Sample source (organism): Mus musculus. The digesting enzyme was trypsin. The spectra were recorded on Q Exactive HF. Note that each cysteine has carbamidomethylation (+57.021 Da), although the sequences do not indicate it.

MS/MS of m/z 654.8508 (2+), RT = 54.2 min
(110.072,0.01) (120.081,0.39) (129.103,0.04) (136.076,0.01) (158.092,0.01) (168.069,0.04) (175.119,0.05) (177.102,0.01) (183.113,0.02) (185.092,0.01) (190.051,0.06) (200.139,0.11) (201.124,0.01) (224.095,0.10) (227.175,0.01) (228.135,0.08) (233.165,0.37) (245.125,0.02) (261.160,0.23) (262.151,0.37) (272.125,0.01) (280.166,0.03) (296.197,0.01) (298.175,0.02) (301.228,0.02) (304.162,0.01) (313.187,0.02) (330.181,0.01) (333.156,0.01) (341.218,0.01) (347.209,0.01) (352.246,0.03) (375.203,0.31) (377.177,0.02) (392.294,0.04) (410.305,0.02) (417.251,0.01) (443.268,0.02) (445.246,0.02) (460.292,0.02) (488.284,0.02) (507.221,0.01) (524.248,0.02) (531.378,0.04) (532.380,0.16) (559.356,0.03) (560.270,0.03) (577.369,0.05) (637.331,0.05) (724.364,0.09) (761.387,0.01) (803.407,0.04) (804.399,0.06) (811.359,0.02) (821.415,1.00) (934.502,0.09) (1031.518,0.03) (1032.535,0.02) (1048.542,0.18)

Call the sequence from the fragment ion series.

The precursor is at m/z 654.8508, its charge is 2+, and its neutral mass is 1307.687 Da.

Reading from the C-terminal end, the y series starts at water plus a proton (19.018):
y1 175.119: +156.101 = R
y2 262.151: +87.032 = S
y3 377.177: +115.026 = D
y4 524.248: +147.071 = F
y5 637.331: +113.083 = L/I
y6 724.364: +87.033 = S
y7 821.415: +97.051 = P
y8 934.502: +113.087 = L/I
y9 1048.542: +114.040 = N
Last y -> MH+ (whole peptide): 260.15 = a gap (could be F + L/I, in either order)

Beginning at a proton (1.007), read the b ions from the N-terminus:
b2 261.160: +260.153 = a gap (could be F + L/I, in either order)
b3 375.203: +114.043 = N
b4 488.284: +113.081 = L/I

The steps fix [260.153 Da]NLPSLFDSR, where a mass stands for residues that they leave open. L = Leu or Ile.

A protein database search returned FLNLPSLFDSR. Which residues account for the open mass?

260.153 Da is FL, whose residues add up to 260.152.
Total: 1307.687 Da calculated, 1307.687 Da from the precursor.

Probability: 0.99
Ion assignments: 175.119 (y1 +R), 262.151 (y2 +S), 377.177 (y3 +D), 524.248 (y4 +F), 637.331 (y5 +L), 724.364 (y6 +S), 821.415 (y7 +P), 934.502 (y8 +L), 1048.542 (y9 +N), 261.160 (b2 +FL), 375.203 (b3 +N), 488.284 (b4 +L), 158.092 (y1-NH3), 245.125 (y2-NH3), 507.221 (y4-NH3), 803.407 (y7-H2O), 1031.518 (y9-NH3), 233.165 (a2), 347.209 (a3), 460.292 (a4), 183.113 (int SL-H2O), 185.092 (int PS), 200.139 (int LN-CO), 201.124 (int SL), 228.135 (int LN), 280.166 (int LPS-H2O), 298.175 (int LPS), 341.218 (int LNL), 445.246 (int PSLF), 560.270 (int PSLFD), 120.081 (imm F)